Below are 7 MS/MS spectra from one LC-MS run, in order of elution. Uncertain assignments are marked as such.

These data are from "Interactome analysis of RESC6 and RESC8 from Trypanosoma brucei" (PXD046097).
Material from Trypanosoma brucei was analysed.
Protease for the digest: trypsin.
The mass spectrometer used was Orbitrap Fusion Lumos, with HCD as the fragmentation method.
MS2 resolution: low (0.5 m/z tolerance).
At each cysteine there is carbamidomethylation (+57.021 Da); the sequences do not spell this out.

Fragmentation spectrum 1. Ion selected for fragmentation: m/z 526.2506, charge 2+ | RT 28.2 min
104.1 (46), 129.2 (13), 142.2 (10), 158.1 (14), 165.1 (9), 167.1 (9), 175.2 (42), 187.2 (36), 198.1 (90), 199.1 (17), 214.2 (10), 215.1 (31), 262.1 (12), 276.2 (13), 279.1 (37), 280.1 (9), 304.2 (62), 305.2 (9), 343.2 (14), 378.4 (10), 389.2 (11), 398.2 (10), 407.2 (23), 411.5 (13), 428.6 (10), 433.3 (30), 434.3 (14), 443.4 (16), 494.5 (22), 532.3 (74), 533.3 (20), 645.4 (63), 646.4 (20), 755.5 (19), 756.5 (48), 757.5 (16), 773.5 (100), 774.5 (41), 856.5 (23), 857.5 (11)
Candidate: MM(+15.99)QIVEER (60%); else M(+15.99)MQIVEER (40%)
Localization is not certain.
Measured neutral mass: 1050.487 Da
Assigned peaks (top candidate):
  158.1 y1-17
  175.2 y1
  262.1 b2-17
  279.1 b2
  304.2 y2
  378.4 y6-18^2
  389.2 b3-18
  407.2 b3
  433.3 y3
  532.3 y4
  533.3 y4+i
  645.4 y5
  646.4 y5+i
  755.5 y6-18
  756.5 y6-17
  757.5 y6-17+i
  773.5 y6
  774.5 y6+i

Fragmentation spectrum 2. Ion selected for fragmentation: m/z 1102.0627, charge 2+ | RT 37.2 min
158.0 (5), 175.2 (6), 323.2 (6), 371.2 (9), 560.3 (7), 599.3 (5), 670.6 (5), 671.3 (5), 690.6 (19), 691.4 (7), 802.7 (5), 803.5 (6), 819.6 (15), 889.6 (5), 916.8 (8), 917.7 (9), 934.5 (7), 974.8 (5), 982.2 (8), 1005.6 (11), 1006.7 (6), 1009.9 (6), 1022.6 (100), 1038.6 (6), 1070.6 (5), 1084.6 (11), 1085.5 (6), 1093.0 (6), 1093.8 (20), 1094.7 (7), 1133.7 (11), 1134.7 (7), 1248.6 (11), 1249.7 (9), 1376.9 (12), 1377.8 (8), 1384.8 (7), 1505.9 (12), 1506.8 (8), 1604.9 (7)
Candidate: ALADVEVEKDKADANMVAASR (99%)
Share of listed intensity explained: 42% | Measured neutral mass: 2202.111 Da | Residues the ladder does not order: A1-A3, V5-E6, A14-S20
Assigned peaks:
  158.0 y1-17
  175.2 y1
  371.2 b4
  599.3 b6
  670.6 a7
  819.6 y8
  934.5 y9
  974.8 y18^2
  1005.6 y10
  1006.7 y10+i
  1070.6 b10
  1093.0 p-18^2
  1133.7 y11
  1134.7 y11+i
  1248.6 y12
  1249.7 y12+i
  1376.9 y13
  1377.8 y13+i
  1384.8 b13
  1505.9 y14
  1506.8 y14+i
  1604.9 y15

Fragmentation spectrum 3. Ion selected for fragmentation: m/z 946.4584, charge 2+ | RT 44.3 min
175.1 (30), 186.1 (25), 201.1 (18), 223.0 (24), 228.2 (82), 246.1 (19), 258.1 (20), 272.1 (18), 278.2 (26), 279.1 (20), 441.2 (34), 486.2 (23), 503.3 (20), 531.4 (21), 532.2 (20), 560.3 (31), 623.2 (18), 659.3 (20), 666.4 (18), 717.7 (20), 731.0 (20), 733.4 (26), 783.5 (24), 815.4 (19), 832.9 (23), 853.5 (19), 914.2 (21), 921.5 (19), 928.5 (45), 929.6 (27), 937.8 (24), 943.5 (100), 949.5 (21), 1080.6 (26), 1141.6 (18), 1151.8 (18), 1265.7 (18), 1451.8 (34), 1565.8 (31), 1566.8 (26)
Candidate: INVNGENAHPLYEYMK (99%)
Share of listed intensity explained: 48% | Measured neutral mass: 1890.902 Da | Residues the ladder does not order: I1-N2, N4-E6, N7-A8, P10-L11, Y12-Y14, M15-K16
Assigned peaks:
  228.2 b2
  278.2 y2
  441.2 y3 or b4
  733.4 y5
  783.5 y13^2
  832.9 y14^2
  921.5 a9
  943.5 y7
  949.5 b9
  1080.6 y8
  1141.6 b11-18
  1265.7 y10
  1451.8 y12 or b13
  1565.8 y13
  1566.8 y13+i

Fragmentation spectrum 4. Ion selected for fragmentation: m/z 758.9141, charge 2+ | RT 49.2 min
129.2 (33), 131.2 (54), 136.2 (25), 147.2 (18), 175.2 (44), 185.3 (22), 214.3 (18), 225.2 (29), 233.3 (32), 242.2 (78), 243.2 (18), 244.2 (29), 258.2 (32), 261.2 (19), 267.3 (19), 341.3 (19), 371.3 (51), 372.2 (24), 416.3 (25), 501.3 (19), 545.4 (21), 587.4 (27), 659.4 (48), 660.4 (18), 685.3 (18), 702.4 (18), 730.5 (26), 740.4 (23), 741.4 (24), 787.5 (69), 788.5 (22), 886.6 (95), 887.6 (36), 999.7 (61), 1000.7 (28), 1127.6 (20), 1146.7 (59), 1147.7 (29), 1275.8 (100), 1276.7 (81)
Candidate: LQEFLVQNEQLR (99%)
Share of listed intensity explained: 68% | Measured neutral mass: 1515.814 Da | Residues the ladder does not order: L1-Q2, Q10-L11
Assigned peaks:
  175.2 y1
  214.3 a2
  225.2 b2-17
  242.2 b2
  371.3 b3
  416.3 y3
  501.3 b4-17
  545.4 y4
  659.4 y5
  660.4 y5+i
  702.4 y11^2 or a6
  730.5 b6
  787.5 y6
  788.5 y6+i
  886.6 y7
  887.6 y7+i
  999.7 y8
  1000.7 y8+i
  1146.7 y9
  1147.7 y9+i
  1275.8 y10
  1276.7 y10+i

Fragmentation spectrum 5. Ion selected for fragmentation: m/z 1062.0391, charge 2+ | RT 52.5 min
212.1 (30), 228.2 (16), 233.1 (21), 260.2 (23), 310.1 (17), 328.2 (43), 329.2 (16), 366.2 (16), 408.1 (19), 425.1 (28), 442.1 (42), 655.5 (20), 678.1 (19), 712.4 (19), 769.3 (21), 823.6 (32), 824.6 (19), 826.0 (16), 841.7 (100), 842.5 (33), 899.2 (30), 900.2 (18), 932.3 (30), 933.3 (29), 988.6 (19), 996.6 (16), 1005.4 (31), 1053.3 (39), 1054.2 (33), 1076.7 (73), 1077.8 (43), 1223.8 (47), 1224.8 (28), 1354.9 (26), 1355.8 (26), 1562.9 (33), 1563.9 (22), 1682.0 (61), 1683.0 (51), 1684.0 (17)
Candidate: NPDDPTEMFPRPPQQILK (99%)
Share of listed intensity explained: 64% | Measured neutral mass: 2122.064 Da | Residues the ladder does not order: P5-E7, P10-R11, P12-I16, L17-K18
Assigned peaks:
  212.1 b2
  260.2 y2
  310.1 b3-17
  425.1 b4-17
  442.1 b4
  678.1 y11^2
  769.3 b7
  823.6 y7
  824.6 y7+i
  841.7 y14^2
  899.2 y15^2
  1005.4 y17^2
  1053.3 p-18^2
  1076.7 y9
  1077.8 y9+i
  1223.8 y10
  1224.8 y10+i
  1354.9 y11
  1355.8 y11+i
  1682.0 y14
  1683.0 y14+i

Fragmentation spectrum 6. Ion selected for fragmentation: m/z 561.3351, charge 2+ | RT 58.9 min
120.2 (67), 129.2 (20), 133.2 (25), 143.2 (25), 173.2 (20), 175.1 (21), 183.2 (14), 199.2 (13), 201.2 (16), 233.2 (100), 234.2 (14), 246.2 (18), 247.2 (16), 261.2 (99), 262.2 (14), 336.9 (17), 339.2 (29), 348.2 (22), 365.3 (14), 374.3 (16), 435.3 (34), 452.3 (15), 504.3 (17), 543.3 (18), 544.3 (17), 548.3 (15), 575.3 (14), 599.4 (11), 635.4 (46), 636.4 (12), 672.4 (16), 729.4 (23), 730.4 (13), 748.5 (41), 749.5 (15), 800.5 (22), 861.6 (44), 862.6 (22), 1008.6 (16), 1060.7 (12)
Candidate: IFLLSLSSNK (99%)
Share of listed intensity explained: 57% | Measured neutral mass: 1120.656 Da | Residues the ladder does not order: S8-K10
Assigned peaks:
  120.2 immonium F
  129.2 y1-18
  233.2 a2
  261.2 y2 or b2
  348.2 y3
  374.3 b3
  435.3 y4
  548.3 y5
  635.4 y6
  636.4 y6+i
  748.5 y7
  749.5 y7+i
  861.6 y8
  862.6 y8+i
  1008.6 y9

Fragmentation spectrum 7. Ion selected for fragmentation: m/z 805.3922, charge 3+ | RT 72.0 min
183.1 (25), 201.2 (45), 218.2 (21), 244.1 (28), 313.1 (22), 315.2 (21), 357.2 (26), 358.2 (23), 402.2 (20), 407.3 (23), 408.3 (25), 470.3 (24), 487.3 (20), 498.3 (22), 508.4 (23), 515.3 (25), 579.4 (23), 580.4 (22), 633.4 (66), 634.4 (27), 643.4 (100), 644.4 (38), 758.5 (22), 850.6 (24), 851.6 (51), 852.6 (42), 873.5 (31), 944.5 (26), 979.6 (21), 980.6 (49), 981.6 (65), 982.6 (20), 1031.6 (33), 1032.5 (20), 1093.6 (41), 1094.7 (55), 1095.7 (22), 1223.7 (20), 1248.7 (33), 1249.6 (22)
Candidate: YGIDALTSFVVGCSADDPSQLAK (90%)
Share of listed intensity explained: 40% | Measured neutral mass: 2413.155 Da | Residues the ladder does not order: Y1-L6, T7-V11, P18-L21, A22-K23
Assigned peaks:
  201.2 y2-17
  218.2 y2
  633.4 b6
  634.4 b6+i
  643.4 y6
  644.4 y6+i
  758.5 y7
  873.5 y8
  944.5 y9
  1031.6 y10
  1032.5 y10+i
  1223.7 b12
  1248.7 y12
  1249.6 y12+i